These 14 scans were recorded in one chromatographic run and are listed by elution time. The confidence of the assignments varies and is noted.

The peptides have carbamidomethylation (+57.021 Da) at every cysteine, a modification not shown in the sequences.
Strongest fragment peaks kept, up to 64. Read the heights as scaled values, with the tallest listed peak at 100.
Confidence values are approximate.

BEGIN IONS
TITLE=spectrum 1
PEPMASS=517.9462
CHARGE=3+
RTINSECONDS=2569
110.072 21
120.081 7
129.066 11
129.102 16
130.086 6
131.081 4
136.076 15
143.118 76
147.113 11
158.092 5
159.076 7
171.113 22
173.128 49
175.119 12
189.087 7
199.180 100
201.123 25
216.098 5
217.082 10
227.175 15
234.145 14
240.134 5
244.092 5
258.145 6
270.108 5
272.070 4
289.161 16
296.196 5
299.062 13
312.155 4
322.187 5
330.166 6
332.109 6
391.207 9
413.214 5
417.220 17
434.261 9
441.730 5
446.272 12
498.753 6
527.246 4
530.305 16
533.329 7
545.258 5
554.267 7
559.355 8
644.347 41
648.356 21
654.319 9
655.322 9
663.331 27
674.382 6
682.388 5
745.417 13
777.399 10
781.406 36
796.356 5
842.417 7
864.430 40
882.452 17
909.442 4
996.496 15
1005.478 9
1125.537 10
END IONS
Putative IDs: unassigned
Precursor neutral mass: 1550.817 Da
Part of the spectrum fits: ASGETVYCGLVHEK, charge 3, m/z 517.25; its peaks: y1 147.113, b2 159.076, b3 216.098, y3 413.214, b6 545.258, y6 682.388, y7 842.417, y8 1005.478

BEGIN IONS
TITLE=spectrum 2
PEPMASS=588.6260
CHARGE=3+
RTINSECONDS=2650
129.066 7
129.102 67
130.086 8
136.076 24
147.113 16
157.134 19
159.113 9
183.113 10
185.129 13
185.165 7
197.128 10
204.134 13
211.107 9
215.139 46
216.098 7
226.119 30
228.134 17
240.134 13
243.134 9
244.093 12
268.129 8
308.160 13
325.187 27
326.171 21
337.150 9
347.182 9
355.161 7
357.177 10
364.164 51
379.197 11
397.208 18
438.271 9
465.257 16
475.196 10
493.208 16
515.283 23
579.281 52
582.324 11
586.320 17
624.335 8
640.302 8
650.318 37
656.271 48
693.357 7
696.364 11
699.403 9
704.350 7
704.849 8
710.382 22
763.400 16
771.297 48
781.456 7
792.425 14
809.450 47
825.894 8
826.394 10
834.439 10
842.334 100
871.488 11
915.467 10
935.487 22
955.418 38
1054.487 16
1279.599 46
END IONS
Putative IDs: no reliable match
Precursor neutral mass: 1762.856 Da
Part of the spectrum fits: EITALAPSTM(ox)K, charge 2, m/z 589.31; its peaks: y1 147.113, b2 243.134, y5 579.281, y6 650.318, y7 763.400, y8 834.439, y9 935.487

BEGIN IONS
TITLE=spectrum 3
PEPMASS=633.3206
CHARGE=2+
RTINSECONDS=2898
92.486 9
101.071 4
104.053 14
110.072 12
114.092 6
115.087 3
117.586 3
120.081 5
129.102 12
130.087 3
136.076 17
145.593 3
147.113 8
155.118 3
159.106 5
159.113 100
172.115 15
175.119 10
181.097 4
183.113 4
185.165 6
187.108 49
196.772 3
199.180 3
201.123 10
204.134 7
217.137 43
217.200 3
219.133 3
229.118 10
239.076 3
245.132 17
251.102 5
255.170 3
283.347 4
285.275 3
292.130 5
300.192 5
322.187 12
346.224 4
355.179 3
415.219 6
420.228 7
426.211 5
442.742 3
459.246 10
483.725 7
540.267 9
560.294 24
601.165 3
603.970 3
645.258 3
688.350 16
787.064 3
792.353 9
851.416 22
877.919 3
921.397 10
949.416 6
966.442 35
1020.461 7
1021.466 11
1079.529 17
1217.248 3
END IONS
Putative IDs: none found
Precursor neutral mass: 1264.627 Da

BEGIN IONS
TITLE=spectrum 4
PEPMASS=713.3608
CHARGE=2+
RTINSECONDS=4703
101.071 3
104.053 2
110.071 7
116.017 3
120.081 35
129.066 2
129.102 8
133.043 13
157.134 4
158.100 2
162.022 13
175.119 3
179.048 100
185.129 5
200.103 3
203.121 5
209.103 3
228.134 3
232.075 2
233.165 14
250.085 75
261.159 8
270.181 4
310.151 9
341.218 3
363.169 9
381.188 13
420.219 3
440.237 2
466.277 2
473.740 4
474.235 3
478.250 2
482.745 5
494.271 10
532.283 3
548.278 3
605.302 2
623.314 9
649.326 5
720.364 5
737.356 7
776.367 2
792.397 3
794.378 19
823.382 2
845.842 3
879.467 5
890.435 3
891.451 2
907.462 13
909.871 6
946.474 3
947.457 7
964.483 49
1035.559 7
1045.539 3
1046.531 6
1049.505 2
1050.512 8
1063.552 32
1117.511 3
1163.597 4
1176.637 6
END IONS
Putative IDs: unidentified
Precursor neutral mass: 1424.707 Da

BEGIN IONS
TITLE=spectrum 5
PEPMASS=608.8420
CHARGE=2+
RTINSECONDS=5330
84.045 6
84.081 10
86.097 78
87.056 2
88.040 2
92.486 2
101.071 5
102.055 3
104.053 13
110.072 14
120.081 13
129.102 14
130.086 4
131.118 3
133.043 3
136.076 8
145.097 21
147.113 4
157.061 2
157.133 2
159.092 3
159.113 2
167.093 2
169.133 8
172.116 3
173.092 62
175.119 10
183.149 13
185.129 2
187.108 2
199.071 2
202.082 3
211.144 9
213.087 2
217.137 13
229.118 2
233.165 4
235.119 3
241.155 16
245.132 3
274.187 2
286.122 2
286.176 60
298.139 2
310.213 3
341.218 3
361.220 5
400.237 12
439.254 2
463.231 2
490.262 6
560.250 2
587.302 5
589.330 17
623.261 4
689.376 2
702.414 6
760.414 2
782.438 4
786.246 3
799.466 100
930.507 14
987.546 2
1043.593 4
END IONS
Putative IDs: unidentified
Precursor neutral mass: 1215.669 Da

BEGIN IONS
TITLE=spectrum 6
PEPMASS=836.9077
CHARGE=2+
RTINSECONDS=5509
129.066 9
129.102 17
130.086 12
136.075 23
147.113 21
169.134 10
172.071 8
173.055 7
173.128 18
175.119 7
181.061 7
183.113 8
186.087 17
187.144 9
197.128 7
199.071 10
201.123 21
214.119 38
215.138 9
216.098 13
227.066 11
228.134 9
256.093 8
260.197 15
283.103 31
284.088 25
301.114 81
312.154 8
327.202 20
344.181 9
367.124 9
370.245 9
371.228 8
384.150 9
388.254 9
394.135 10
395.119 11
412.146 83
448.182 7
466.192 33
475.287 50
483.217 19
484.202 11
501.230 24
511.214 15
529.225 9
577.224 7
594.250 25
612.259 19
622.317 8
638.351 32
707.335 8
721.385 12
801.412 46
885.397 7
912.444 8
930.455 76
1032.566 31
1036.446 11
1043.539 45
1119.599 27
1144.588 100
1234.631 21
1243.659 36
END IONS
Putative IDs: unknown
Precursor neutral mass: 1671.801 Da

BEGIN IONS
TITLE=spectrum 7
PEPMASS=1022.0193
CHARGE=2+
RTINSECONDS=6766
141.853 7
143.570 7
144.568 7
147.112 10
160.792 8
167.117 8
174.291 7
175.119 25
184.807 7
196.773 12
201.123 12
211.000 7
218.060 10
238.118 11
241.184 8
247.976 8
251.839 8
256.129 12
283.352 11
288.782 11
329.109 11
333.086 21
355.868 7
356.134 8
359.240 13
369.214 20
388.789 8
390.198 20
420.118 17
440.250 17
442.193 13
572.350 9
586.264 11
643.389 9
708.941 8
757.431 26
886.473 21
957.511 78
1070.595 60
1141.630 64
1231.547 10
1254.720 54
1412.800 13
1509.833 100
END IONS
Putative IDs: unknown
Precursor neutral mass: 2042.024 Da

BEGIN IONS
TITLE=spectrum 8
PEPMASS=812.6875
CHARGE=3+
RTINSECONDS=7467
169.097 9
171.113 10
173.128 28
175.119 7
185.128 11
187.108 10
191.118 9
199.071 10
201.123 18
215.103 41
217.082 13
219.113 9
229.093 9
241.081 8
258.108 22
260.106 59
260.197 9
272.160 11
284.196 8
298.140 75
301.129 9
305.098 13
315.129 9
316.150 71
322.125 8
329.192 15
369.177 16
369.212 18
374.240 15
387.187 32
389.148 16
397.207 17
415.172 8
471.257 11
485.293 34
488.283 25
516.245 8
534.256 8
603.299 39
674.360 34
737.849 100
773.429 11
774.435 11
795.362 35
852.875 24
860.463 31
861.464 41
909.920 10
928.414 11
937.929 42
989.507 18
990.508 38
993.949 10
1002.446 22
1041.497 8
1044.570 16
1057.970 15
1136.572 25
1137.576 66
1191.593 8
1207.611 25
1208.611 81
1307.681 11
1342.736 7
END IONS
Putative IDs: unknown
Precursor neutral mass: 2435.041 Da

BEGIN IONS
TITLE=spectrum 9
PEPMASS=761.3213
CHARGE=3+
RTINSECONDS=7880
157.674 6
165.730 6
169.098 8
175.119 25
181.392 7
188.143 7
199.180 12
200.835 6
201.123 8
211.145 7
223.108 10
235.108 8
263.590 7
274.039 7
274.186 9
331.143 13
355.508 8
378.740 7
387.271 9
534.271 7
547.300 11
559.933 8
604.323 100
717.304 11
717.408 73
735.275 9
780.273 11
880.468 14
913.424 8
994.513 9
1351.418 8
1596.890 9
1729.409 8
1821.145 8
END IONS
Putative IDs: no peptide assigned
Precursor neutral mass: 2280.942 Da

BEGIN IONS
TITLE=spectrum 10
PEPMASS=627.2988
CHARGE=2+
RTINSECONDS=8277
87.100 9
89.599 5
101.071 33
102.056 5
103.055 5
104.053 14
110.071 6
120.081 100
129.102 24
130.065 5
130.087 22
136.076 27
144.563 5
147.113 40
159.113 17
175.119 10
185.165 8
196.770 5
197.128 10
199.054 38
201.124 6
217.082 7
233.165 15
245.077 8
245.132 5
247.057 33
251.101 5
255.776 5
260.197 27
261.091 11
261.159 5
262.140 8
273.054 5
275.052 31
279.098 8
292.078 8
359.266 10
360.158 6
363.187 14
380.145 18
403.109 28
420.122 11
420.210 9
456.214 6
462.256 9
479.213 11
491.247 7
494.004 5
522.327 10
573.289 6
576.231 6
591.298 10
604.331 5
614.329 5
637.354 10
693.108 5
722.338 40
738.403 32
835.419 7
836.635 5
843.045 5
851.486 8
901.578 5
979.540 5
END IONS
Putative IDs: no reliable match
Precursor neutral mass: 1252.583 Da

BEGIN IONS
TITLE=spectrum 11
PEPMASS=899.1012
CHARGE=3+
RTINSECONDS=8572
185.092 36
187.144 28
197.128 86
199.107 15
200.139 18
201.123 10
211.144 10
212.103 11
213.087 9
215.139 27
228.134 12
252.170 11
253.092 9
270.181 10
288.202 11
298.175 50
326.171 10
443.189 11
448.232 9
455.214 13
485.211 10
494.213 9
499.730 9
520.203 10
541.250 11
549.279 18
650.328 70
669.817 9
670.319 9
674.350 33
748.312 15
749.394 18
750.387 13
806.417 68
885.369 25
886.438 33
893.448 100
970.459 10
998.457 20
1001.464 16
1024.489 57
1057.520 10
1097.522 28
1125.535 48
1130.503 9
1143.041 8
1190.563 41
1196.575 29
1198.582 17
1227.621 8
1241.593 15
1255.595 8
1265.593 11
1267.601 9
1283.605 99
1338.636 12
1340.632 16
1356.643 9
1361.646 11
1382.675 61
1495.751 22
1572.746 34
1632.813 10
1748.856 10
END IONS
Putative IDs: unassigned
Precursor neutral mass: 2694.282 Da

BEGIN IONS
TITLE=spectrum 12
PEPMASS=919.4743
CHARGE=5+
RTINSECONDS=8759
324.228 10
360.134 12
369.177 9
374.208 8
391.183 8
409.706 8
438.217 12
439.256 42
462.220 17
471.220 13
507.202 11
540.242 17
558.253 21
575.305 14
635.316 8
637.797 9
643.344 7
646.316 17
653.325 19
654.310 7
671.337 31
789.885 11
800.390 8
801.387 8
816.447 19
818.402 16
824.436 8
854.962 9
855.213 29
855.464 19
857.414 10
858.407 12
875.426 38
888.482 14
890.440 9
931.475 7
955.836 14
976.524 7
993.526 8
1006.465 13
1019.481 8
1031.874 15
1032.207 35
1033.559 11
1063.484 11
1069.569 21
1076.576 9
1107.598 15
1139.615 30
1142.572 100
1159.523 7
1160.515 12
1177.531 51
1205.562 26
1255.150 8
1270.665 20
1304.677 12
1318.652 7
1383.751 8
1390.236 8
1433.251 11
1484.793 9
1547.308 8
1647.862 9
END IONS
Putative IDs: no peptide assigned
Precursor neutral mass: 4592.335 Da

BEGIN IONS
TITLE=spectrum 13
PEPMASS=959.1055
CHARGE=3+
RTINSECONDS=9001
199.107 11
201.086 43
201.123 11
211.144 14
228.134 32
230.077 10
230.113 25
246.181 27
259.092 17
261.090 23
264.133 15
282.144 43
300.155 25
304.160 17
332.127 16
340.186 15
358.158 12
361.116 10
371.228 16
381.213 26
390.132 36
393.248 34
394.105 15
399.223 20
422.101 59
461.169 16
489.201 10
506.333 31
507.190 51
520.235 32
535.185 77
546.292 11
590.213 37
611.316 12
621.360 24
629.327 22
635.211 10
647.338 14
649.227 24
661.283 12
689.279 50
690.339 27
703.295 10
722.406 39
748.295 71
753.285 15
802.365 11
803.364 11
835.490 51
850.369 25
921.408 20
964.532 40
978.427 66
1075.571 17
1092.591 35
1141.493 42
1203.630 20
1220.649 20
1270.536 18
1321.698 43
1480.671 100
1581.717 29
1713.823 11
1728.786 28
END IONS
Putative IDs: no reliable match
Precursor neutral mass: 2874.295 Da

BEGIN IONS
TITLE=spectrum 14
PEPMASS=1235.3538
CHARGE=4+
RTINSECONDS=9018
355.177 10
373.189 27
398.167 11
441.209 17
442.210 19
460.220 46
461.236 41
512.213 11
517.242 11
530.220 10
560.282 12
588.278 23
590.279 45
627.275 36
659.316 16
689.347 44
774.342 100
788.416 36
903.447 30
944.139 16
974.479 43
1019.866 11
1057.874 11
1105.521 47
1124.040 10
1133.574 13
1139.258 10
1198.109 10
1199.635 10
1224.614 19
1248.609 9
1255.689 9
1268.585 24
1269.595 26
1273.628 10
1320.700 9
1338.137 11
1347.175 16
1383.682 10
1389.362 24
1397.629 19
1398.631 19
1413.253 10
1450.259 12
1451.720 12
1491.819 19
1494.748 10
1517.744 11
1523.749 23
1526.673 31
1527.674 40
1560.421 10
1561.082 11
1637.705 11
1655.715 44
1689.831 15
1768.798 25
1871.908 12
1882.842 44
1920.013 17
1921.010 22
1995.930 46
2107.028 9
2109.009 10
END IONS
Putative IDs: no peptide assigned
Precursor neutral mass: 4937.386 Da

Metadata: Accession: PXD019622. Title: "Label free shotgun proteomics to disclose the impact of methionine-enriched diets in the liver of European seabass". Material from Dicentrarchus labrax was analysed. Proteolytic enzyme: trypsin. Analysis was carried out on Q Exactive.